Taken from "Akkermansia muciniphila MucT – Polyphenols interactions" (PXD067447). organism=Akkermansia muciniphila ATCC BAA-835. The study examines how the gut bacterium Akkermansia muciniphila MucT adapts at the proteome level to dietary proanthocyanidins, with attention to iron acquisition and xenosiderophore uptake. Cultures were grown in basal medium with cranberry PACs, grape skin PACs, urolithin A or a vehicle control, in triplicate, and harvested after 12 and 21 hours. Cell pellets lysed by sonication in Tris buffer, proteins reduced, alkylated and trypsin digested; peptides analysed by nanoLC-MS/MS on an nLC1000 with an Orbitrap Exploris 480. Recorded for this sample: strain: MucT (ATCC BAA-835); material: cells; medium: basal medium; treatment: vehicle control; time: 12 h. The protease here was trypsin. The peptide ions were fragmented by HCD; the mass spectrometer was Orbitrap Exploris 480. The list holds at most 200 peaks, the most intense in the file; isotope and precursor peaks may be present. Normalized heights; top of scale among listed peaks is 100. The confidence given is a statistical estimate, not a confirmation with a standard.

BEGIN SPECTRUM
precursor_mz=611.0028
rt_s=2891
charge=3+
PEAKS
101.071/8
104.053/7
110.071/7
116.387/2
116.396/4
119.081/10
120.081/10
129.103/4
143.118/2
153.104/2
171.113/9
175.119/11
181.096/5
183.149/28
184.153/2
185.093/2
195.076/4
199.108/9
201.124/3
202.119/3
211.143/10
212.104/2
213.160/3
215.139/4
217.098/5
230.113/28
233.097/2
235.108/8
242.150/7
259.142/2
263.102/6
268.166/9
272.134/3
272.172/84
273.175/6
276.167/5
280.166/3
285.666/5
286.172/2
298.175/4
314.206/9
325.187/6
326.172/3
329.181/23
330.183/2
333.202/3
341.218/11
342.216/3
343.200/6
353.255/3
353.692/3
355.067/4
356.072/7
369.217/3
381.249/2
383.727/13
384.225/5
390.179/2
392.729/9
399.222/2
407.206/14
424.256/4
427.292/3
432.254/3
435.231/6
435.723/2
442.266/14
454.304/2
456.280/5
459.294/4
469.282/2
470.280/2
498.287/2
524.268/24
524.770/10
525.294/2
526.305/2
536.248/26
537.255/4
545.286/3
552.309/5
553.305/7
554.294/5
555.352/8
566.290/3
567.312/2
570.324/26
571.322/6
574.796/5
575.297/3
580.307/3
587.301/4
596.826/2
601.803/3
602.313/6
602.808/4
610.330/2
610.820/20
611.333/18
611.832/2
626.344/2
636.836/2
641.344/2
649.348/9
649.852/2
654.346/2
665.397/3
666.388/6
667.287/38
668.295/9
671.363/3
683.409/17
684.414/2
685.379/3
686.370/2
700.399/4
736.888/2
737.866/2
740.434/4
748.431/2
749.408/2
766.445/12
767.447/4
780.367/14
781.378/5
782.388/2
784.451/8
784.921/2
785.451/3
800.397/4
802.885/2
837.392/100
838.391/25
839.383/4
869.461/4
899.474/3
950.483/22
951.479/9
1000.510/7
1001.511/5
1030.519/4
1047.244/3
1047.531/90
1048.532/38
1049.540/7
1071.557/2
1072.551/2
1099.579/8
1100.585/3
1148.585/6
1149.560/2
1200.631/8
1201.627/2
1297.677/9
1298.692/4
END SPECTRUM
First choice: TQVLQITPIGLMEMTR
How sure: probable
PTMs: none
Intensity explained: 62%
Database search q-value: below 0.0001
Protein: Ribonuclease G (Amuc_0541, B2UP09)
Residues: 387-402
Protein's organism: Akkermansia muciniphila
Precursor neutral mass: 1829.987 Da
Annotated peaks: 101.07 = immonium Q, 104.05 = immonium M, 143.12 = int(IG-CO), 171.11 = int(IG), 175.12 = y1+, 181.10 = int(TP-H2O), 183.15 = int(PI-CO), 184.15 = int(PI-CO) iso1, 199.11 = int(TP), 202.12 = a2+, 211.14 = int(PI), 212.10 = b2-H2O+, 213.16 = int(VL), 215.14 = int(IT), 230.11 = b2+, 233.10 = int(MT), 242.15 = int(LQ), 259.14 = y2-NH3+, 268.17 = int(PIG), 276.17 = y2+, 325.19 = int(QIT-H2O), 329.18 = b3+, 330.18 = b3+ iso1, 341.22 = int(QVL), 343.20 = int(QIT), 381.25 = int(PIGL), 390.18 = y3-NH3+, 407.21 = y3+, 424.26 = b4-H2O+, 442.27 = b4+, 454.30 = int(VLQI), 456.28 = int(LQIT), 524.27 = y9++, 524.77 = y9++ iso1, 536.25 = y4+, 537.26 = y4+ iso1, 552.31 = b5-H2O+, 553.31 = b5-NH3+, 570.32 = b5+, 571.32 = b5+ iso1, 574.80 = y10++, 575.30 = y10++ iso1, 665.40 = b6-H2O+, 666.39 = b6-NH3+, 667.29 = y5+, 668.30 = y5+ iso1, 683.41 = b6+, 684.41 = b6+ iso1, 766.45 = b7-H2O+, 767.45 = b7-H2O+ iso1, 780.37 = y6+, 784.45 = b7+, 785.45 = b7+ iso1, 837.39 = y7+, 838.39 = y7+ iso1, 950.48 = y8+, 951.48 = y8+ iso1, 1030.52 = y9-NH3+, 1047.53 = y9+, 1048.53 = y9+ iso1, 1049.54 = y9+ iso2, 1148.59 = y10+